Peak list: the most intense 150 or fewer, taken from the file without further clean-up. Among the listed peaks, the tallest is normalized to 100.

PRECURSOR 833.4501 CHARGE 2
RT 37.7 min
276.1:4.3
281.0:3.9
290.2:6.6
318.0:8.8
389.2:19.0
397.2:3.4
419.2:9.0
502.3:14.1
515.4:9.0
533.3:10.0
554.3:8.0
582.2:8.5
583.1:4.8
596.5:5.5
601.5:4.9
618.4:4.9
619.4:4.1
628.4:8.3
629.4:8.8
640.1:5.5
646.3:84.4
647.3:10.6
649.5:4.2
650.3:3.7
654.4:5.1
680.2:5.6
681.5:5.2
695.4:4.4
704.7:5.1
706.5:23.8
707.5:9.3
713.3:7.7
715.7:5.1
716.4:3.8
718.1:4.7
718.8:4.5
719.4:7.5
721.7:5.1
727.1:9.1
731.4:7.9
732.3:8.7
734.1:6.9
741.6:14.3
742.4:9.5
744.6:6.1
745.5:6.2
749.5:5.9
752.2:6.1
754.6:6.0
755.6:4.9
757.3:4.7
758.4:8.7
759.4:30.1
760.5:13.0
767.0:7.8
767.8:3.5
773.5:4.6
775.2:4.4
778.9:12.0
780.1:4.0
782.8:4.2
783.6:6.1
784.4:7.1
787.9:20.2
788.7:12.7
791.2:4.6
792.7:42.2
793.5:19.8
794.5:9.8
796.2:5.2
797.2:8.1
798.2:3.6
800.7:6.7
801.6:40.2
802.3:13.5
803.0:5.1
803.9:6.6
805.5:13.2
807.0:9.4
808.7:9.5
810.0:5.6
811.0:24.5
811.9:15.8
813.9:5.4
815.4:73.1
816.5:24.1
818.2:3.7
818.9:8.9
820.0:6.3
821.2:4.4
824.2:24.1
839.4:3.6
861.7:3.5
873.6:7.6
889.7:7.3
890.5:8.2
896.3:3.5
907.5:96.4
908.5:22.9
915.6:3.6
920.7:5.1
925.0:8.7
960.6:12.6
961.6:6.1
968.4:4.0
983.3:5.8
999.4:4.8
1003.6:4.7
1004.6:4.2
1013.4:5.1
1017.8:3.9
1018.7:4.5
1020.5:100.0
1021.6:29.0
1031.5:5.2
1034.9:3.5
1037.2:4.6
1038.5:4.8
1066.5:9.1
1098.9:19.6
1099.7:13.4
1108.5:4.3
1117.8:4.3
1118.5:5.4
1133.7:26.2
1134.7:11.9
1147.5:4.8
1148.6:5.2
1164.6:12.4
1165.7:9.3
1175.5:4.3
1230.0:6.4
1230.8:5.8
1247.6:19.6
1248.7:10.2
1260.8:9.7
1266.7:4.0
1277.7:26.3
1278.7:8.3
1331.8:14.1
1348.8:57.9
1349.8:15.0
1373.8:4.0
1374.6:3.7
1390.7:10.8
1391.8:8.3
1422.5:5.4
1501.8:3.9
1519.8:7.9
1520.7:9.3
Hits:
#1 (+57.02)-M(+15.99)LTNLINSGFILEK, favoured
Observed mass: 1664.886 Da
Fragment ions: 276.1 -> y2, 290.2 -> a2, 318.0 -> b2, 389.2 -> y3, 419.2 -> b3, 502.3 -> y4, 533.3 -> b4, 618.4 -> a5, 628.4 -> b5-H2O, 646.3 -> b5, 647.3 -> b5 isotope, 649.5 -> y5, 706.5 -> y6, 707.5 -> y6 isotope, 759.4 -> b6, 760.5 -> b6 isotope, 873.6 -> b7, 890.5 -> y8-NH3, 907.5 -> y8, 908.5 -> y8 isotope, 960.6 -> b8, 961.6 -> b8 isotope, 999.4 -> b9-H2O, 1003.6 -> y9-NH3, 1020.5 -> y9, 1021.6 -> y9 isotope, 1133.7 -> y10, 1134.7 -> y10 isotope, 1147.5 -> b10-NH3, 1164.6 -> b10, 1165.7 -> b10 isotope, 1247.6 -> y11, 1248.7 -> y11 isotope, 1277.7 -> b11, 1278.7 -> b11 isotope, 1348.8 -> y12, 1349.8 -> y12 isotope, 1373.8 -> b12-NH3, 1374.6 -> b12-NH3 isotope, 1390.7 -> b12, 1391.8 -> b12 isotope, 1501.8 -> b13-H2O, 1519.8 -> b13, 1520.7 -> b13 isotope

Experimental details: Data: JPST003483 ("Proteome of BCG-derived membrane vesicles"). The sample derives from Mycobacterium tuberculosis variant bovis BCG. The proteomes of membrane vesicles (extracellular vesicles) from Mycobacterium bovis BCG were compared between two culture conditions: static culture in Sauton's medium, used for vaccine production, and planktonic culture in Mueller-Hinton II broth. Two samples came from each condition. Recorded for this sample: strain: BCG; material: membrane vesicles; extract: SDS-PAGE in-gel tryptic digest. Proteins were proteolysed with trypsin. Spectra were acquired on LTQ Orbitrap Velos Pro. Fragment tolerance: 0.5 m/z.